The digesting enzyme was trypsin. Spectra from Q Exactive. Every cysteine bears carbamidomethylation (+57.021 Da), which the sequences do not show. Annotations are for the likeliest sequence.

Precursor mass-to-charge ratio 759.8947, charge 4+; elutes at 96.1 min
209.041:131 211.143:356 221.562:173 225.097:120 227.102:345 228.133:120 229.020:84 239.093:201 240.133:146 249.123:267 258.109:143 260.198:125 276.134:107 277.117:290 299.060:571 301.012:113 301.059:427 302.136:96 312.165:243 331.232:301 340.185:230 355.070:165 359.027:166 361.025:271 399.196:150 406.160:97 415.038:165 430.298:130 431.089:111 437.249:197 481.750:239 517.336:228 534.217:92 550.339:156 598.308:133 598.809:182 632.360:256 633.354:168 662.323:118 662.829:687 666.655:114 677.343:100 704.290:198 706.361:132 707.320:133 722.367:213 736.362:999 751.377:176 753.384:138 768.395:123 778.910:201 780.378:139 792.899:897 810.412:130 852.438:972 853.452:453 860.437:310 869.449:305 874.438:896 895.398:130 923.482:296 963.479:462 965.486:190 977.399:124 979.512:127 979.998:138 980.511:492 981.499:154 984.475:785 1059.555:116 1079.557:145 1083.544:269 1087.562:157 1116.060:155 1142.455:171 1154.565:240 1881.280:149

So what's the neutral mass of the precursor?
Taking the proton mass 1.00728 off the m/z and then multiplying by 4 gives 3035.550 Da.

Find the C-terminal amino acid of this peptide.
Lysine, symbol K.

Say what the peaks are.
211.14,int PI
228.13,int VQ
249.12,a2
258.11,int EQ
260.20,y2
277.12,b2
302.14,int DSV
331.23,y3
406.16,b3
430.30,y4
437.25,int ISVH
481.75,y9-H2O 2+
517.34,y5
534.22,b4
598.31,b10 2+
598.81,b10 2+ 13C
632.36,y6
662.32,b5
662.83,b11 2+
722.37,y19 3+
736.36,b12 2+
792.90,b13 2+
852.44,y8
874.44,b14 2+
963.48,y9-NH3
979.51,b16 2+
980.51,y9
981.50,y17-NH3 2+
1079.56,y10

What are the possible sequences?
1. FEEQKPISVHEFLYPLVQGYDSVALK 0.99

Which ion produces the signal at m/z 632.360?
mz=632.360; ion=y6; description=the last 6 residues (DSVALK), charge 1+

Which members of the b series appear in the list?
b2, b3, b4, b5, b10, b11, b12, b13, b14 and b16.

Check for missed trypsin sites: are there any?
Missed cleavages: none.